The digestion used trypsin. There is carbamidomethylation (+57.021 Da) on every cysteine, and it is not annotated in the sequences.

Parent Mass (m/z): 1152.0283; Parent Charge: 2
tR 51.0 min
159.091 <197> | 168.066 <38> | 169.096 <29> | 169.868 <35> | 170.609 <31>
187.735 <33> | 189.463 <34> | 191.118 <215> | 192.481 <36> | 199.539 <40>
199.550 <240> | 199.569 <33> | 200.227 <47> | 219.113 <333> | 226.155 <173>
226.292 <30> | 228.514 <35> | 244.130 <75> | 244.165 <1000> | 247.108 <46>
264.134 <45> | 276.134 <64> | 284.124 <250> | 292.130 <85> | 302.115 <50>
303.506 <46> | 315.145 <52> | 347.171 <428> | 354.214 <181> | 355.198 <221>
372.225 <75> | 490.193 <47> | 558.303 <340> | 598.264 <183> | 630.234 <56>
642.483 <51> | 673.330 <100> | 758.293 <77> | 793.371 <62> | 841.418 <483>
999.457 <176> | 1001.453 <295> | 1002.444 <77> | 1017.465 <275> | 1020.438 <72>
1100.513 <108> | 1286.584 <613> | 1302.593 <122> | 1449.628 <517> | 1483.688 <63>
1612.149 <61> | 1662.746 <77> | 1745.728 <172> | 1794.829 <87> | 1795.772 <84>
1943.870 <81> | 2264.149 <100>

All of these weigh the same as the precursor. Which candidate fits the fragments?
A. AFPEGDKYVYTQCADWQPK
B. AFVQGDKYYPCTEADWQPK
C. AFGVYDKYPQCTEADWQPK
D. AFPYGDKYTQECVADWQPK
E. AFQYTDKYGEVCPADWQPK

E = AFQYTDKYGEVCPADWQPK. Matched b and y ions by option: 6 for A, 6 for B, 7 for C, 6 for D and 14 for E.

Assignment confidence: 0.99
Peaks accounted for:
mz,ion
244.165,y2
1286.584,y11
1449.628,y12
841.418,y7
347.171,b3
558.303,y4
219.113,b2
1001.453,y8
1017.465,b8
284.124,int(PAD)
355.198,y3-NH3
191.118,a2
159.091,immonium W
598.264,int(PADWQ)
354.214,y3-H2O
999.457,b8-H2O
226.155,y2-H2O
1745.728,b15
1302.593,b11
1100.513,y9
673.330,y5
292.130,int(QY)
372.225,y3
244.130,int(DK)
276.134,int(FQ)
315.145,int(WQ)
302.115,int(DW)
264.134,int(QY-CO)
169.096,int(PA)